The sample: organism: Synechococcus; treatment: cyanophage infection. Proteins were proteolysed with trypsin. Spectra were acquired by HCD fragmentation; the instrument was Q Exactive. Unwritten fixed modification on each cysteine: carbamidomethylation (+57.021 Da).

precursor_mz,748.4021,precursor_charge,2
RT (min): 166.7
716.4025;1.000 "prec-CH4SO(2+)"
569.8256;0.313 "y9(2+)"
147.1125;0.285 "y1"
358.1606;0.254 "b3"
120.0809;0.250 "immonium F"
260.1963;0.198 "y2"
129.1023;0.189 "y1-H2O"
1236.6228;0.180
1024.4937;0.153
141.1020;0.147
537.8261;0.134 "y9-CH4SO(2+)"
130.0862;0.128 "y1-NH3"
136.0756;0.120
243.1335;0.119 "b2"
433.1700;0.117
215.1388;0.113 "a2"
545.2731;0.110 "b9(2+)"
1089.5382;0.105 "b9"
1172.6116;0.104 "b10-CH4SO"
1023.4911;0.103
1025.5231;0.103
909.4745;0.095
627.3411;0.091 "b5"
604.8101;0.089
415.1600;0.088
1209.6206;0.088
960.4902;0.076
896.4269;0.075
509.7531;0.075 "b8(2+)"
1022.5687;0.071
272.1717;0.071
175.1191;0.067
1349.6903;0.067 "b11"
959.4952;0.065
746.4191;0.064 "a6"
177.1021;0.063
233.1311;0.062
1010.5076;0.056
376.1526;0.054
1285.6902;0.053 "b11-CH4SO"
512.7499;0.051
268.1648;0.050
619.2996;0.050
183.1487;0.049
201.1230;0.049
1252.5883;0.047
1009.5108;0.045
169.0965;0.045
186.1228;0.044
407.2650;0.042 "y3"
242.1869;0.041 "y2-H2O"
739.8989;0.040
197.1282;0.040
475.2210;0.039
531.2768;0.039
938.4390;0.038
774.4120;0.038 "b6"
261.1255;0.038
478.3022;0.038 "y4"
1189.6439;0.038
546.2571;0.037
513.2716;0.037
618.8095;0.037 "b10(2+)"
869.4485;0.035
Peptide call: LEDIRFPM(+15.99)AFIK
Posterior probability: 0.99
Molecular formula: C70H110N16O18S | Error: -0.6 ppm | Bond coverage: 8 of 11 | Residues whose order the peaks leave open: L1-E2, I4-R5, P7-M8